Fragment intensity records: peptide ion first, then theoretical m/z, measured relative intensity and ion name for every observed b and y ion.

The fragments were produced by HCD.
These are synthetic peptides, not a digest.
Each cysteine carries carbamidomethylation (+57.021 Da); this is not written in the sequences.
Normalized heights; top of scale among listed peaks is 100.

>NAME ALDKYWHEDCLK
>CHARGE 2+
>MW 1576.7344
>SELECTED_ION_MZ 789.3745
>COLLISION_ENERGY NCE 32
#m/e | norm. int. | ion
147.113 | 37 | y(1)
185.128 | 30 | b(2)
260.197 | 21 | y(2)
300.155 | 16 | b(3)
401.182 | 3 | y(6)²⁺
420.228 | 41 | y(3)
428.250 | 19 | b(4)
522.251 | 7 | b(8)²⁺
535.254 | 41 | y(4)
575.753 | 7 | y(8)²⁺
579.764 | 11 | b(9)²⁺
591.314 | 52 | b(5)
639.800 | 42 | y(9)²⁺
659.780 | 23 | b(10)²⁺
664.297 | 51 | y(5)
697.314 | 35 | y(10)²⁺
716.322 | 8 | b(11)²⁺
753.856 | 7 | y(11)²⁺
777.393 | 16 | b(6)
801.356 | 100 | y(6)
914.452 | 16 | b(7)
987.435 | 92 | y(7)
1043.495 | 7 | b(8)
1150.499 | 78 | y(8)
1158.521 | 13 | b(9)
1278.594 | 10 | y(9)
1318.552 | 7 | b(10)
1393.620 | 20 | y(10)
1431.636 | 9 | b(11)

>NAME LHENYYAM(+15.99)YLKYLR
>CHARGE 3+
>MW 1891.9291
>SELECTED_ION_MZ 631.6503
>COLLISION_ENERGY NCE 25
#m/e | norm. int. | ion
175.119 | 2 | y(1)
251.150 | 38 | b(2)
380.193 | 8 | b(3)
451.266 | 8 | y(3)
501.776 | 1 | y(7)²⁺
579.361 | 11 | y(4)
618.826 | 5 | y(9)²⁺
657.299 | 4 | b(5)
692.445 | 4 | y(5)
700.358 | 7 | y(10)²⁺
757.379 | 17 | y(11)²⁺
803.374 | 1 | b(12)²⁺
821.900 | 100 | y(12)²⁺
855.509 | 6 | y(6)
890.430 | 5 | y(13)²⁺
891.400 | 2 | b(7)
1002.544 | 2 | y(7)
1038.435 | 5 | b(8)
1073.581 | 2 | y(8)
1201.498 | 2 | b(9)

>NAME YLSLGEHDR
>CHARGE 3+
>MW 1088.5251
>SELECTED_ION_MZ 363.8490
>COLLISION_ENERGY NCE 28
#m/e | norm. int. | ion
175.119 | 14 | y(1)
214.106 | 7 | y(3)²⁺
277.155 | 5 | b(2)
278.627 | 1 | y(4)²⁺
290.146 | 6 | y(2)
307.138 | 29 | y(5)²⁺
363.680 | 29 | y(6)²⁺
364.187 | 12 | b(3)
407.196 | 39 | y(7)²⁺
427.205 | 21 | y(3)
463.738 | 10 | y(8)²⁺
556.247 | 8 | y(4)
613.269 | 100 | y(5)
726.353 | 15 | y(6)
813.385 | 12 | y(7)